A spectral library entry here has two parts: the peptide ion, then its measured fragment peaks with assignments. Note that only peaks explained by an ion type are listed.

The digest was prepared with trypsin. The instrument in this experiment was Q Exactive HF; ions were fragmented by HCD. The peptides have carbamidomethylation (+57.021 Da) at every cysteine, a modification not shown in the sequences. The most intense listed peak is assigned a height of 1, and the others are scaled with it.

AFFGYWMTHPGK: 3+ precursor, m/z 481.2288
120.0807 -> 1.00 (F immonium)
129.1018 -> 0.04 (y1-H2O)
130.0863 -> 0.01 (y1-NH3)
136.0757 -> 0.30 (Y immonium)
147.1128 -> 0.02 (y1)
159.0916 -> 0.14 (W immonium)
177.1022 -> 0.02 (internal FG-CO)
191.1178 -> 0.29 (a2)
204.1342 -> 0.02 (y2)
205.0979 -> 0.02 (internal FG)
219.1129 -> 0.06 (b2)
301.1875 -> 0.10 (y3)
322.1549 -> 0.02 (internal YW-CO)
350.1499 -> 0.01 (internal YW)
370.1537 -> 0.01 (internal MTH)
539.2924 -> 0.01 (y5)
556.2305 -> 0.01 (internal WMTH)
670.3318 -> 0.03 (y6)
856.4120 -> 0.02 (y7)
857.4125 -> 0.02 (y7 13C)
Confidence in the match: 0.99

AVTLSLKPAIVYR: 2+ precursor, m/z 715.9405
129.1145 -> 0.03 (R immonium)
136.0757 -> 0.11 (Y immonium)
143.1179 -> 0.50 (a2)
158.0913 -> 0.03 (y1-NH3)
169.0962 -> 0.04 (internal PA)
171.1129 -> 0.42 (b2)
173.1281 -> 0.05 (internal VT-CO)
175.1190 -> 0.23 (y1)
183.1118 -> 0.02 (internal VT-H2O)
185.1284 -> 0.02 (internal AI)
185.1645 -> 0.02 (internal IV-CO)
187.1442 -> 0.21 (internal TL-CO)
197.1277 -> 0.03 (internal TL-H2O)
201.1234 -> 0.09 (internal VT)
213.1584 -> 0.01 (internal IV)
215.1390 -> 0.13 (internal TL)
226.1541 -> 0.03 (internal KP)
242.1859 -> 0.06 (internal LK)
254.1502 -> 0.30 (b3-H2O)
272.1607 -> 0.49 (b3)
282.1805 -> 0.05 (internal PAI)
284.1612 -> 0.13 (internal TLS-H2O)
284.1963 -> 0.02 (internal AIV)
302.1707 -> 0.10 (internal TLS)
321.1536 -> 0.04 (y2-NH3)
329.2169 -> 0.02 (internal SLK)
338.1826 -> 0.03 (y2)
339.2386 -> 0.04 (internal LKP)
357.2470 -> 0.03 (a4)
367.2340 -> 0.11 (b4-H2O)
381.2511 -> 0.03 (internal PAIV)
385.2402 -> 0.04 (b4)
397.2410 -> 0.04 (b8-NH3²⁺)
437.2538 -> 0.07 (y3)
444.2845 -> 0.02 (a5)
454.2693 -> 0.11 (b5-H2O)
472.2743 -> 0.07 (b5)
567.3477 -> 0.03 (b6-H2O)
701.3927 -> 0.04 (y6-NH3)
718.4241 -> 1.00 (y6)
846.5211 -> 0.35 (y7)
959.6057 -> 0.21 (y8)
1046.6349 -> 0.43 (y9)
1159.7168 -> 0.08 (y10)
1260.7662 -> 0.13 (y11)
Confidence in the match: 0.99